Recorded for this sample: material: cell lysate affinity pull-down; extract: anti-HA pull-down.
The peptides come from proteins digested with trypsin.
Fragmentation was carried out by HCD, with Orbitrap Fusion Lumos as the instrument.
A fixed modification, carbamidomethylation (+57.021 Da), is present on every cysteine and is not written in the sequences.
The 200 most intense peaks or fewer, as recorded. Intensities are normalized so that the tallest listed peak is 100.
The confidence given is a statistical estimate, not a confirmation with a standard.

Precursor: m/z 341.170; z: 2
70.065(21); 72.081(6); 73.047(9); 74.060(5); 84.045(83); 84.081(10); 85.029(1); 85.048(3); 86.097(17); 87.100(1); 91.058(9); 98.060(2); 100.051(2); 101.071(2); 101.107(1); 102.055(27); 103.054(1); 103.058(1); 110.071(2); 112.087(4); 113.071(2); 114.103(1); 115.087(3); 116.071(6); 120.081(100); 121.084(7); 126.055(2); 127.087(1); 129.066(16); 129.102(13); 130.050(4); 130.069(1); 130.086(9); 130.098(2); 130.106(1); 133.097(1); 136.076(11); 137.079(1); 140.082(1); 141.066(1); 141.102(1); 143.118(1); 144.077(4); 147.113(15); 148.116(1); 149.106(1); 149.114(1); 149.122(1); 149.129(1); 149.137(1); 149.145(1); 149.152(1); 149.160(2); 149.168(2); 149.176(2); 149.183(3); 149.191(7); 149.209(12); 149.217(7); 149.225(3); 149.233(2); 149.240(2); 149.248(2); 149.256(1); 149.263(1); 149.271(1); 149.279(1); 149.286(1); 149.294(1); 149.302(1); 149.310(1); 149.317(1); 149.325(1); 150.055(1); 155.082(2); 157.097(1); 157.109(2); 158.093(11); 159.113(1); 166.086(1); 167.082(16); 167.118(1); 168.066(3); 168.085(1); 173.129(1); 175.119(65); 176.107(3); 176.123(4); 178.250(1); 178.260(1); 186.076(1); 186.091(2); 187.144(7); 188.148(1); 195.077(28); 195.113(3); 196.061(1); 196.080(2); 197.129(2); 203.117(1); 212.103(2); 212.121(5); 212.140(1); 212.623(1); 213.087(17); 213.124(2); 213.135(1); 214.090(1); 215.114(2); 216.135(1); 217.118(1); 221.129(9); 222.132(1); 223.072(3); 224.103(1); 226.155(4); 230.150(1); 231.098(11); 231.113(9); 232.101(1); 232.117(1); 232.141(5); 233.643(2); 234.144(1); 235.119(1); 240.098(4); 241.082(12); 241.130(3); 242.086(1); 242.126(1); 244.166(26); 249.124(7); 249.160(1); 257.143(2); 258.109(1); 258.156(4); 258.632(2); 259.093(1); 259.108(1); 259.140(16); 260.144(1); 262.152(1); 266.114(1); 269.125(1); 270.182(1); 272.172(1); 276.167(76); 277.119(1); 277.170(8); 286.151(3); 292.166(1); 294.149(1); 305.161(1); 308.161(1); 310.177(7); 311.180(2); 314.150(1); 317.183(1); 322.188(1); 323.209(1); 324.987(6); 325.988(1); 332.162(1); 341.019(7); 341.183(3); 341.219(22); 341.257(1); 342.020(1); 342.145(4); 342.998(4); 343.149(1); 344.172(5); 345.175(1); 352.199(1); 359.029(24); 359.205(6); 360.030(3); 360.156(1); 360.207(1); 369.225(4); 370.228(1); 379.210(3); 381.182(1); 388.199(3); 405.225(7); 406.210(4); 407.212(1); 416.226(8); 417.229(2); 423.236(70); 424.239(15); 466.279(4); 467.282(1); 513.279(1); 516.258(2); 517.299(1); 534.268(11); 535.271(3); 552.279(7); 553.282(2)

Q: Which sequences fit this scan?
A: [-17.0265]-QGPGPSR
Chance of being right: 95%

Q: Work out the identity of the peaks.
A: imm P 70.07 | a1 84.05 | a1 13C 85.05 | imm Q 101.07 | imm R-NH3 112.09 | a2 141.07 | y1-H2O 157.11 | y1-NH3 158.09 | y1 175.12 | y1 13C 176.12 | GPG internal 212.10 | y5^2 257.14 | y2 262.15 | b3 266.11 | precursor-H2O^2 332.16 | y3 359.21 | y3 13C 360.21 | y4 416.23 | y4 13C 417.23 | y5 513.28

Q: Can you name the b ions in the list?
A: b3.

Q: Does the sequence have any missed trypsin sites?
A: None.

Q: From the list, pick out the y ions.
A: y1, y2, y3, y4 and y5.

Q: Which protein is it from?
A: Keratin, type I cytoskeletal 19 (KRT19, P08727), residues 119 to 125.